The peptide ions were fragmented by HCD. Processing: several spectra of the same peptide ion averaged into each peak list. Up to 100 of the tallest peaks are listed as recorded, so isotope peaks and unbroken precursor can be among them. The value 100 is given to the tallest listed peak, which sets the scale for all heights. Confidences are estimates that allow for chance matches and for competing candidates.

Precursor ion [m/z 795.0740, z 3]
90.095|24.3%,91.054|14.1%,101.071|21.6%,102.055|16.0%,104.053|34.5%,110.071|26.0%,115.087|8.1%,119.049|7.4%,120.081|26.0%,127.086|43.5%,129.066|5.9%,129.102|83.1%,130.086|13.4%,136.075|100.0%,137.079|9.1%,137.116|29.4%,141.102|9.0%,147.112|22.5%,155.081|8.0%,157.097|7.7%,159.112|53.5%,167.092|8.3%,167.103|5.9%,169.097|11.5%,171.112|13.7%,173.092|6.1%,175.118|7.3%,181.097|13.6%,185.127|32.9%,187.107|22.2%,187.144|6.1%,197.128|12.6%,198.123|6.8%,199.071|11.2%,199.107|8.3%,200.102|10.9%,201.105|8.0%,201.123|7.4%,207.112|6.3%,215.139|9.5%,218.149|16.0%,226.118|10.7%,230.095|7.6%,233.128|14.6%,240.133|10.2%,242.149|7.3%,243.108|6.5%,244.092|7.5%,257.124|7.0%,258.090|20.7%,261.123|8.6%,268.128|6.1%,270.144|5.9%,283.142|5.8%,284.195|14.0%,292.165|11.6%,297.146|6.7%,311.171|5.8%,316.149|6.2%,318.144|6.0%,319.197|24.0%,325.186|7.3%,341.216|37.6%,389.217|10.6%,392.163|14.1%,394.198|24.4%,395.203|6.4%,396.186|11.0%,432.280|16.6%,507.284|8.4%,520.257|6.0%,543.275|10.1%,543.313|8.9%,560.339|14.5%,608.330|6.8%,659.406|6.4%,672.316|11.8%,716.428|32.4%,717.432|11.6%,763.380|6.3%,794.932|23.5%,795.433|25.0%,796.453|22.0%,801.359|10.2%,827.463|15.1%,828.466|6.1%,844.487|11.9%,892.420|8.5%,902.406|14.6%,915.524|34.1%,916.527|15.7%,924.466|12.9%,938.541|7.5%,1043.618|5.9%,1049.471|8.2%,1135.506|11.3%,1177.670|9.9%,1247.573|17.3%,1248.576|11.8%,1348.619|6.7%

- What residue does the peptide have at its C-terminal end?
  Lysine (K)

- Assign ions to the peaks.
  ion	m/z
y1 +K	147.11
y2 +A	218.15
y3 +T	319.20
y4 +L	432.28
y5 +Q	560.34
y6 +V	659.41
y7 +G	716.43
y8 +Q	844.49
y9 +A	915.52
y10 +K	1043.62
b9	1049.47
y1-H2O	129.10
y1-NH3	130.09
y2-NH3	201.12
y5-NH3	543.31
y8-NH3	827.46
b2-CH4SO	181.10
internal NGA	243.11
internal AQG	257.12
internal VQL	341.22
internal PYK	389.22
immonium Q	101.07
immonium M	104.05
immonium Y	136.08
immonium Y isotope	137.08
y7 isotope	717.43
y8-NH3 isotope	828.47
y9 isotope	916.53

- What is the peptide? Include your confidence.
  M[Oxidation]PYKGDNINGAYKAQGVQLTAK
Probability correct: 99%
Competing matches: none found